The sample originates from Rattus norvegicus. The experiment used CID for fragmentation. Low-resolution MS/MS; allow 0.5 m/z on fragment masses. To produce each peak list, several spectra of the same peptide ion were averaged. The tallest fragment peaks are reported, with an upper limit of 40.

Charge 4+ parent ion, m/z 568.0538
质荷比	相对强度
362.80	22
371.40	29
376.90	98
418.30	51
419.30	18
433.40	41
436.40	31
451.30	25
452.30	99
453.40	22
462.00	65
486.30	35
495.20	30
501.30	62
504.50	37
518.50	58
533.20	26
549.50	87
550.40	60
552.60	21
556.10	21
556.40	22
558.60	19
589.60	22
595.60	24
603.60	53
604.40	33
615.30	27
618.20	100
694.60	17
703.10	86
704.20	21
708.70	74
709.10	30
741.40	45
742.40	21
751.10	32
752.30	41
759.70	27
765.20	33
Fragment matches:
418.30  y(4)+
741.40  y(7)+ +HAD
371.40  y(7)++
703.10  y(14)++
759.70  y(15)++ +L
486.30  b(4)+
615.30  b(5)+ +E
752.30  b(6)+ +H
376.90  b(6)++
433.40  b(7)++ +L
462.00  b(8)++ +G
518.50  b(9)++ +I
603.60  b(11)++ +LG
765.20  b(14)++ +PLI
533.20  y(5)+ or y(10)++
618.20  y(12)++ or b(17)+++
708.70  b(13)++ or b(20)+++
419.30  y(4)+ isotope
742.40  y(7)+ isotope
Best match: RAEEEHLGILGPLIHADVGDK - 99%
Formula: C99H161N29O32 | Theoretical neutral mass: 2268.1862 Da | Share of listed intensity explained: 56% | Bonds covered: 9 of 20 | Residues whose order the peaks leave open: R1-E4, L10-G11, P12-I14, H15-D17, V18-K21